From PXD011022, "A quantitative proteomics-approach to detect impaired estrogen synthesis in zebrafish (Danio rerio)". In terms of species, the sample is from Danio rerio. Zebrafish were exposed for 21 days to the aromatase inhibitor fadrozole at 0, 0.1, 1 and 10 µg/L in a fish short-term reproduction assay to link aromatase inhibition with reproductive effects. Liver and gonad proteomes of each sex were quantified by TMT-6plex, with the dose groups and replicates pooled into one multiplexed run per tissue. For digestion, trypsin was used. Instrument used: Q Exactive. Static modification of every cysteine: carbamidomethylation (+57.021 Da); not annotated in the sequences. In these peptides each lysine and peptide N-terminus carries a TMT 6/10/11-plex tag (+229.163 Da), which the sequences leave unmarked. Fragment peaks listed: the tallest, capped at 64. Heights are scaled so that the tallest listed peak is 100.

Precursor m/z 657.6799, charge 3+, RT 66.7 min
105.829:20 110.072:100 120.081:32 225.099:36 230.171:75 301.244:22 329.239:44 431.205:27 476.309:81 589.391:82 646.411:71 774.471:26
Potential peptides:
1. VFLGQSIDNLHSHFQ (0.90)
PTMs: only the fixed ones
Elemental formula: C87[13C]4H136N23[15N]O25
Calculated monoisotopic mass: 1970.0213 Da
Mass error: -1.7 ppm
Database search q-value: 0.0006
Peptide ends: one end was not made by the enzyme
Order taken from the database: S6-S12, H13-Q15
Interpreted peaks: 431.205 y3, 329.239 b1, 476.309 b2, 589.391 b3, 646.411 b4, 774.471 b5, 301.244 a1, 225.099 internal-HS, 110.072 immonium H, 120.081 immonium F, 230.171 intact tag